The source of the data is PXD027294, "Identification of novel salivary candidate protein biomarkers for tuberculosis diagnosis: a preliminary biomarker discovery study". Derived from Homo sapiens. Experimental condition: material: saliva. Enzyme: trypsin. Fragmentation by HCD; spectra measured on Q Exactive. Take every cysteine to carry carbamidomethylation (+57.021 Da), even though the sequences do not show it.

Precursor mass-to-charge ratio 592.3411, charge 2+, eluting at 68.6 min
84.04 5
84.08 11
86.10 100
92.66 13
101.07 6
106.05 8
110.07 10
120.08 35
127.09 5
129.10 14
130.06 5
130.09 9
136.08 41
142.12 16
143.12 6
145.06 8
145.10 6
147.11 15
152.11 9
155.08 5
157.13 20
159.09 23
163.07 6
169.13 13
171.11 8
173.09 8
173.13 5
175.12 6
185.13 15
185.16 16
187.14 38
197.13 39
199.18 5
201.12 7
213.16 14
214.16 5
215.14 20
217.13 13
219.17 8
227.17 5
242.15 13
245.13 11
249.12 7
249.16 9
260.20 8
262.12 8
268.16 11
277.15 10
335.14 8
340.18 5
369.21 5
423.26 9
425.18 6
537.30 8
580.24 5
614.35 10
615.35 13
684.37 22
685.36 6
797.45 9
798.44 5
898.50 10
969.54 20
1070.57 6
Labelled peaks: 147.11 [y1]; 260.20 [y2]; 423.26 [y3]; 537.30 [y4]; 684.37 [y5]; 797.45 [y6]; 898.50 [y7]; 969.54 [y8]; 215.14 [b2]; 129.10 [y1-H2O]; 130.09 [y1-NH3]; 197.13 [b2-H2O]; 268.16 [b3-H2O]; 369.21 [b4-H2O]; 187.14 [a2]; 145.10 [int. TA-CO]; 155.08 [int. TA-H2O]; 173.09 [int. TA]; 249.16 [int. YL-CO]; 262.12 [int. FN]; 277.15 [int. YL]; 425.18 [int. FNY]; 84.08 [K-NH3 immonium]; 86.10 [L/I immonium]; 120.08 [F immonium]; 136.08 [Y immonium]
Match: LTATIFNYLK
Match confidence: near certain, 99%
Chemical formula: C57H90N12O15; Precursor mass error: +2.4 ppm; Measured neutral mass: 1182.668 Da